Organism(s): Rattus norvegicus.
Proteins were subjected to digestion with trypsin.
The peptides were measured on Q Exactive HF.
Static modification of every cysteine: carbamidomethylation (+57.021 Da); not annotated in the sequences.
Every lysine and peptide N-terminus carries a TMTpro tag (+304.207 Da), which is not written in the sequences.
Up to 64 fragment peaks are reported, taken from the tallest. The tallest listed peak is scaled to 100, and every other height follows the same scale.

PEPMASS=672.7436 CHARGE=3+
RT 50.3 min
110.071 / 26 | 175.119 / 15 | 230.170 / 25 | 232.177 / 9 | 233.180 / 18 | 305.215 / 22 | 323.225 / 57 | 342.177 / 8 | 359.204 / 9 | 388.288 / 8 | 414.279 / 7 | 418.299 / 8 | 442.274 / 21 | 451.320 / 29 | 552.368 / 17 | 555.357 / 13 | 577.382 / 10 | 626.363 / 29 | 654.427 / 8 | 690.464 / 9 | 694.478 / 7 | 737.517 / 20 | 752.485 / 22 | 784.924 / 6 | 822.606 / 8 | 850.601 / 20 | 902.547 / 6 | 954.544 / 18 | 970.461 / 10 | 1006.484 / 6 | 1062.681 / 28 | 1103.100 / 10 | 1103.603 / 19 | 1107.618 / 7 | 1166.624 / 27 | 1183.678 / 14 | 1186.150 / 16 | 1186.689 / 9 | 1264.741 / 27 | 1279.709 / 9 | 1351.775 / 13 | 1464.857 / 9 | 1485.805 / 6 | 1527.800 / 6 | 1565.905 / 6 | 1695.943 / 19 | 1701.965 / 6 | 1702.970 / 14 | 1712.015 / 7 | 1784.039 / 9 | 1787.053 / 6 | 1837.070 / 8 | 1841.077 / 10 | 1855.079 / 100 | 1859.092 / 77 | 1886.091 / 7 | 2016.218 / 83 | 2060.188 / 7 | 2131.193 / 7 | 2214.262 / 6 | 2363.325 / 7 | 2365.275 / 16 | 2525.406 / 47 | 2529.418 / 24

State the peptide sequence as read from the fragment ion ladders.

Precursor m/z 672.7436 at 3+ works out to 2015.209 Da neutral mass.

Stepping through the y ions from the C-terminus, beginning from water plus a proton (19.018):
y1 451.320: +432.302 = K(+304.21)
y2 552.368: +101.048 = T
y4 752.485: +200.117 = a gap that could be L/I + S, or T + V
y6 954.544: +202.059 = a gap that could be A + M, or D + S
y8 1166.624: +212.080 = a gap that could be D + P
y9 1279.709: +113.085 = L/I
What remains between the final y ion and the whole peptide (MH+)? 736.51 = K(+304.21) with the terminal +304.21

b ions in order from the N-terminus, measured from a proton (1.007):
b1 737.517: +736.510 = K(+304.21) with the terminal +304.21
b2 850.601: +113.084 = L/I
b4 1062.681: +212.080 = a gap that could be D + P
b6 1264.741: +202.060 = a gap that could be A + M, or D + S
b7 1351.775: +87.034 = S
b8 1464.857: +113.082 = L/I
b9 1565.905: +101.048 = T
Remaining mass between the last b ion and MH+ - H2O: 432.30 = K(+304.21)

Combined: KL[212.080 Da][202.060 Da]SLTK. These steps give only the mass of each gap. L = Leu or Ile.

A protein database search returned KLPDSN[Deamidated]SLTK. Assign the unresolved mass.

212.080 Da is PD, whose residues add up to 212.080.
202.060 Da is SN[Deamidated], whose residues add up to 202.059.
Its calculated mass is 2015.208 Da, and the precursor gives 2015.209.

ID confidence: very high, 98%
Fragment ions: prec at 2016.218, y1 at 451.320, b4 at 1062.681, b6 at 1264.741, y8 at 1166.624, tag ion at 305.215, y4 at 752.485, b1 at 737.517, b2 at 850.601, y6 at 954.544, y2 at 552.368, b7 at 1351.775, b8 at 1464.857, y9 at 1279.709, a2 at 822.606, b9 at 1565.905